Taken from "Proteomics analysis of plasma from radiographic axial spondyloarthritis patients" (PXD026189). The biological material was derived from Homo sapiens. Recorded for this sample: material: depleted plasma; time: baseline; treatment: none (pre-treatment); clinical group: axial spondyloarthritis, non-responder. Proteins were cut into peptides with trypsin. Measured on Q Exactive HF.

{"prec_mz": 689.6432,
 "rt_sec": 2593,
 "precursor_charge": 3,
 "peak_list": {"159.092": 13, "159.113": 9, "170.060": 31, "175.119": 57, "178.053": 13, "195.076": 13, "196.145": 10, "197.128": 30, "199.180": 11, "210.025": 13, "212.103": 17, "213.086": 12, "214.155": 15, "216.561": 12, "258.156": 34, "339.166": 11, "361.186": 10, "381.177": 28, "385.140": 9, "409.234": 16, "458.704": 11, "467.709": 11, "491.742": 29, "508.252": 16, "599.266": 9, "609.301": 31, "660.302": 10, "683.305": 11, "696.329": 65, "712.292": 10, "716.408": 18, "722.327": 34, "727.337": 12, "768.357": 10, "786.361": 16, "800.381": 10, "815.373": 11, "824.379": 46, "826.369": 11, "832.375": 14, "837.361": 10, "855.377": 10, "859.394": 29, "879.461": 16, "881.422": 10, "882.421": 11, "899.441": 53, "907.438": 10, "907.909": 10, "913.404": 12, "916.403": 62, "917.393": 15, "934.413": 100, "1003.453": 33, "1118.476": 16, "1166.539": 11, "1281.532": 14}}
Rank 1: QLN(deam)YKHYDGSYSTFGER isolated at M+1 [favoured, 80%]; Q(deam)LNYKHYDGSYSTFGER isolated at M+1 [outside chance, 5%]
Species: Homo sapiens | Observed mass: 2065.908 Da (M+1 peak)
Ions assigned for the first candidate: 696.33 (y6); 175.12 (y1); 1003.45 (y9); 609.30 (y5); 859.39 (y7); 1118.48 (y10); 508.25 (y4); 214.16 (a2); 1281.53 (y11); 683.31 (parent-H2O(3+)); 339.17 (b3-H2O); 361.19 (y3); 768.36 (b6-NH3); 855.38 (y14(2+))